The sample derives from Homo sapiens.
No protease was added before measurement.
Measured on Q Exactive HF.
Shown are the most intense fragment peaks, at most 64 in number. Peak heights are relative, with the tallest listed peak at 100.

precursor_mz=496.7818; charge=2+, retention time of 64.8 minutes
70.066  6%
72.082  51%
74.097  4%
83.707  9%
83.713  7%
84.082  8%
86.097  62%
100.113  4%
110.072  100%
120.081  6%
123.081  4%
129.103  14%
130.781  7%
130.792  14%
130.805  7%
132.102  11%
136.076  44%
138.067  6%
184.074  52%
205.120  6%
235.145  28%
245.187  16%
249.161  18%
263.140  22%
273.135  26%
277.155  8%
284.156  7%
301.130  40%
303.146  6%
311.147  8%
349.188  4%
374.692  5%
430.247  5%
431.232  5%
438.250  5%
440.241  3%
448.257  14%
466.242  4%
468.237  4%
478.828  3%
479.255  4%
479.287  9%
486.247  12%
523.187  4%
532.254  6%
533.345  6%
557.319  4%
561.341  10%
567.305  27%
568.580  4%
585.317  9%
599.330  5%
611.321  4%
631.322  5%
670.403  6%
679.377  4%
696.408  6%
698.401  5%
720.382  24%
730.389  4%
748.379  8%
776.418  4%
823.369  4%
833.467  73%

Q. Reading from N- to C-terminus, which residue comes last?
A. Residue: leucine or isoleucine (L/I).

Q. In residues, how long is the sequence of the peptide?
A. The peptide is 8 residues long.

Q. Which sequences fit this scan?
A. HYGKVYLL
Conf.: 98%
Alternative assignments: none

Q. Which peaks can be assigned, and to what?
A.
- immonium H, 110.072
- immonium L/I, 86.097
- immonium V, 72.082
- immonium Y, 136.076
- b2, 301.130
- int VY-CO, 235.145
- b5-H2O, 567.305
- a2, 273.135
- a6, 720.382
- int VY, 263.140
- int YL-CO, 249.161
- y2, 245.187
- int YGKV, 448.257
- b4, 486.247
- y1, 132.102
- b5, 585.317
- int YL, 277.155
- immonium K-NH3, 84.082
- b6, 748.379
- b5-H2O 2+, 284.156
- b6 2+, 374.692
- b7 2+, 431.232
- a5, 557.319
- int YGK, 349.188
- b4-H2O, 468.237

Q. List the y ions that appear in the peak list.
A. y1 and y2.

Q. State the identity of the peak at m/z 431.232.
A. Peak m/z 431.232 -> b7 2+: the first 7 residues (HYGKVYL), charge 2+.

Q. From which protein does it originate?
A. Vacuolar protein sorting-associated protein 41 homolog (VPS41, P49754), residues 63 to 70.